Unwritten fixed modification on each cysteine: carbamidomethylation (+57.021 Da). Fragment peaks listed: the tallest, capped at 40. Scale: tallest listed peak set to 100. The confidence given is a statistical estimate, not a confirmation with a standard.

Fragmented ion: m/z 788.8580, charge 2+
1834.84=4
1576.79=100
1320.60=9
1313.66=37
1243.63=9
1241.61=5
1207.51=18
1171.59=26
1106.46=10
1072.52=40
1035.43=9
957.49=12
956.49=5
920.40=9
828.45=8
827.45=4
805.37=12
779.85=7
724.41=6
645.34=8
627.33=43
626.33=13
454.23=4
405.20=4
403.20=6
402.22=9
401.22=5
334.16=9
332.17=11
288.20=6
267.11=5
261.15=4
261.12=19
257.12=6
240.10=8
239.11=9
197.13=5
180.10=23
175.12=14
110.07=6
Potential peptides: {"QQITADDCPMEIR": 0.99}
Modifications: only the fixed ones
Molecular formula: C63H105N19O24S2
Monoisotopic mass: 1575.7021 Da
Share of listed intensity explained: 31%
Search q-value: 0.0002
Organism: Streptomyces rimosus
Stretches of unproven order: P9-E11
Marked peaks:
mz,ion
627.33,y5-H2O
1207.51,y10
175.12,y1
805.37,y6
1106.46,y9
1320.60,y11
1035.43,y8
239.11,b2-H2O
920.40,y7
240.10,b2-NH3
645.34,y5
779.85,precursor-H2O++
257.12,b2
288.20,y2
454.23,b4-NH3

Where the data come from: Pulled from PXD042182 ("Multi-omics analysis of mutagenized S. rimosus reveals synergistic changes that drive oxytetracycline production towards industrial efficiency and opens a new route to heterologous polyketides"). The sample under study is from Streptomyces rimosus subsp. rimosus. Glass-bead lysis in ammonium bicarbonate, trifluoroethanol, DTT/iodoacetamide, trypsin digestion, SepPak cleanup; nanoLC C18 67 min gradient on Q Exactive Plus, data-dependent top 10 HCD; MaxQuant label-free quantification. Sample conditions: material: cells. Proteolysis was carried out with trypsin. Processing: isotope clusters collapsed and converted to charge 1; other peaks left as measured.